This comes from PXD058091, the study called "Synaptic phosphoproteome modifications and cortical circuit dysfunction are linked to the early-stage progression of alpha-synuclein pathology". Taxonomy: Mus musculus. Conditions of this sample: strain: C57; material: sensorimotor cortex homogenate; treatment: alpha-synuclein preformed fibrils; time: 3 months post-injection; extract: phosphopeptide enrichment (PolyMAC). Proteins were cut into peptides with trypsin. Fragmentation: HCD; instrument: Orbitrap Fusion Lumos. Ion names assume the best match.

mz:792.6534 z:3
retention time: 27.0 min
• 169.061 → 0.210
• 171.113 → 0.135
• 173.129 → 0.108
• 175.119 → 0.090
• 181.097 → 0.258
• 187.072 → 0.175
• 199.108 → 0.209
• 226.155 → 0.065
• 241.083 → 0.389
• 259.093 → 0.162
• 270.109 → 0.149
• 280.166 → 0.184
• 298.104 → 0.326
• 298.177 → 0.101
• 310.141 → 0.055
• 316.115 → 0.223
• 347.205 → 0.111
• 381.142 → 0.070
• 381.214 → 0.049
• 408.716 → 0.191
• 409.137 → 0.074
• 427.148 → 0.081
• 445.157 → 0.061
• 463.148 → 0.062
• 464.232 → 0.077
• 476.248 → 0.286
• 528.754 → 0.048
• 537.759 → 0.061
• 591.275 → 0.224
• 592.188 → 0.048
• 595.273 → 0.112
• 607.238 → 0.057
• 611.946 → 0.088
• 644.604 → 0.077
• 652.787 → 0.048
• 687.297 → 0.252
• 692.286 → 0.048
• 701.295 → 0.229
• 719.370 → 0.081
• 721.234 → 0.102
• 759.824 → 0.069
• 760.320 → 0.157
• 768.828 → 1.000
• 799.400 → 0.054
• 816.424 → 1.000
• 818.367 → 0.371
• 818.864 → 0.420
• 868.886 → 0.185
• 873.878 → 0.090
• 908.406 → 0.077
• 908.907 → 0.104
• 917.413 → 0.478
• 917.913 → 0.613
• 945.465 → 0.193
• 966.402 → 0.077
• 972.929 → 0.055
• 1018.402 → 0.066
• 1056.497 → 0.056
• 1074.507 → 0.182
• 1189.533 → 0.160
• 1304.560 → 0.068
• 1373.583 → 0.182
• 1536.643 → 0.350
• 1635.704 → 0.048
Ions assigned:
175.12 y1
347.21 y3
476.25 y4
591.28 y5
719.37 y6
816.42 y7
408.72 y7²⁺
945.47 y8
1074.51 y9
537.76 y9²⁺
1189.53 y10
595.27 y10²⁺
1304.56 y11
652.79 y11²⁺
966.40 y16²⁺
187.07 b2
316.12 b3
445.16 b4
799.40 y7-NH3
464.23 y8-H2O²⁺
1056.50 y9-H2O
528.75 y9-H2O²⁺
1373.58 y12-H3PO4
687.30 y12-H3PO4²⁺
1536.64 y13-H3PO4
768.83 y13-H3PO4²⁺
1635.70 y14-H3PO4
818.37 y14-H3PO4²⁺
868.89 y15-H3PO4²⁺
917.41 y16-H3PO4²⁺
169.06 b2-H2O
298.10 b3-H2O
427.15 b4-H2O
171.11 int PT-CO
181.10 int PT-H2O
199.11 int PT
226.16 int PK
241.08 int EE-H2O
259.09 int EE
280.17 int PTV-H2O
298.18 int PTV
818.86 y14-H3PO4²⁺ 13C
917.91 y16-H3PO4²⁺ 13C
Putative IDs:
1. EGEEPTVYS(ph)DDEEPKDETAR, probability 99%
Modified residues: phosphorylation on S9
Calculated monoisotopic mass: 2374.9326 Da
Intensity explained: 84%
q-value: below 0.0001
From protein: Membrane-associated progesterone receptor component 1 (Pgrmc1, O55022)
Location: 173-192
Taxon: Mus musculus
Measured neutral mass: 2374.938 Da
Residues whose order the peaks leave open: E1-G2, P5-S9, T18-A19